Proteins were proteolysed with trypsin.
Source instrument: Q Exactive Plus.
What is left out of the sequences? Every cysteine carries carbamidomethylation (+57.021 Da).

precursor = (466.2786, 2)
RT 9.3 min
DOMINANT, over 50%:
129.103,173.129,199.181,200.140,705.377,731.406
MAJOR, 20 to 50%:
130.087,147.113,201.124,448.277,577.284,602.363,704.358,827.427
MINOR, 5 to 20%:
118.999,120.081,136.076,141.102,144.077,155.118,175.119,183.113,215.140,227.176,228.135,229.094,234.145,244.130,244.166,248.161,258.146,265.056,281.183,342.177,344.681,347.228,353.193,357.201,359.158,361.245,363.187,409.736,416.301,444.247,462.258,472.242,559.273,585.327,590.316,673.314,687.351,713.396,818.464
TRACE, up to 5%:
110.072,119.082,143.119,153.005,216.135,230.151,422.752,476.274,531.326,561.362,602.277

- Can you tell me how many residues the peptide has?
  8 residues.

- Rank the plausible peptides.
  * LIKDDISK: confident

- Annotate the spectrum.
  147.11: y1 | 234.15: y2 | 347.23: y3 | 462.26: y4 | 577.28: y5 | 705.38: y6 | 353.19: y6^2+ | 818.46: y7 | 409.74: y7^2+ | 227.18: b2 | 585.33: b5 | 129.10: y1-H2O | 130.09: y1-NH3 | 216.14: y2-H2O | 444.25: y4-H2O | 559.27: y5-H2O | 344.68: y6-NH3^2+ | 199.18: a2 | 359.16: KDD internal | 472.24: IKDD internal